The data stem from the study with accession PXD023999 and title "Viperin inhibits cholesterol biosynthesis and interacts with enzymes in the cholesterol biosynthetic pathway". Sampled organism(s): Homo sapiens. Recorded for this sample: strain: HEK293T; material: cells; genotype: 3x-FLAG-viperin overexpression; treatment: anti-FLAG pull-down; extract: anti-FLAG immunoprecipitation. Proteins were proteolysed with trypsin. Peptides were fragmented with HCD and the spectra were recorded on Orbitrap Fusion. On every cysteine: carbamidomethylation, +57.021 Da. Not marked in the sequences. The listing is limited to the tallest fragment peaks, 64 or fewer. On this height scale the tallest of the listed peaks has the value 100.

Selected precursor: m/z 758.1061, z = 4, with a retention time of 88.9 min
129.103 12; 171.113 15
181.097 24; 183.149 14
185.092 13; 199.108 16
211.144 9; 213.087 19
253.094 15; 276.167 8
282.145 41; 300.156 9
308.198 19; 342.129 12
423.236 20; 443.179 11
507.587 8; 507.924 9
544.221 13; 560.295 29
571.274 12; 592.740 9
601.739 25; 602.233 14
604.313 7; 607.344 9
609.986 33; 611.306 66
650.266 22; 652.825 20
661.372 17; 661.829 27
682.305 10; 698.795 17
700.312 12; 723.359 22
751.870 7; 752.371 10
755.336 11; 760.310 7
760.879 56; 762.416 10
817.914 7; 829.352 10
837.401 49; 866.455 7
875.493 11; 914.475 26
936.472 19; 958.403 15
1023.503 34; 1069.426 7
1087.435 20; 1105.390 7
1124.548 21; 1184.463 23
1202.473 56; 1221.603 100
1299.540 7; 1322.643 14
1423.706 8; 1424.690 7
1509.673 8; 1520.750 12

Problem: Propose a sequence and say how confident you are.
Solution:
  PDETKEEEEDPPLPTTPTSVNYHFTR (very strong)

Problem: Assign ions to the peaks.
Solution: [(1221.60, "y10"), (611.31, "y10^2+"), (1202.47, "b10"), (760.88, "y13^2+"), (837.40, "y6"), (282.15, "int(PTT-H2O)"), (1023.50, "y8"), (609.99, "y16^3+"), (560.30, "y4"), (661.83, "y11^2+"), (914.48, "y16^2+"), (601.74, "b10^2+"), (181.10, "int(PT-H2O)"), (1184.46, "b10-H2O"), (650.27, "b11^2+"), (723.36, "y5"), (1124.55, "y9"), (1087.44, "b9"), (423.24, "y3"), (652.83, "y11-H2O^2+"), (213.09, "b2"), (936.47, "y7"), (308.20, "int(PPL)"), (698.80, "b12^2+"), (199.11, "int(PT)"), (171.11, "int(PT-CO)"), (958.40, "b8"), (183.15, "int(PL-CO)"), (1322.64, "y11"), (544.22, "b9^2+"), (185.09, "a2"), (1520.75, "y13"), (342.13, "b3"), (700.31, "b6"), (571.27, "b5"), (755.34, "b13^2+"), (443.18, "b4"), (829.35, "b7"), (752.37, "y13-NH3^2+"), (682.31, "b6-H2O"), (592.74, "b10-H2O^2+"), (607.34, "int(PPLPTT)"), (507.92, "y13^3+ 13C"), (211.14, "int(PL)"), (300.16, "int(PTT)"), (1423.71, "y12"), (1509.67, "b13"), (507.59, "y13^3+"), (276.17, "y2"), (1069.43, "b9-H2O"), (751.87, "y13-H2O^2+")]

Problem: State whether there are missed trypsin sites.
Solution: The count is 1, after K5.

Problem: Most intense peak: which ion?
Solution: m/z 1221.603 is assigned as y10, that is, the last 10 residues (PTSVNYHFTR), charge 1+.

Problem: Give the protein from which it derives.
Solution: S-adenosylmethionine-dependent nucleotide dehydratase RSAD2 (RSAD2, Q8WXG1), residues 56 to 81.

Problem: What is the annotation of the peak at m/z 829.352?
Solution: Peak m/z 829.352 -> b7: the first 7 residues (PDETKEE), charge 1+.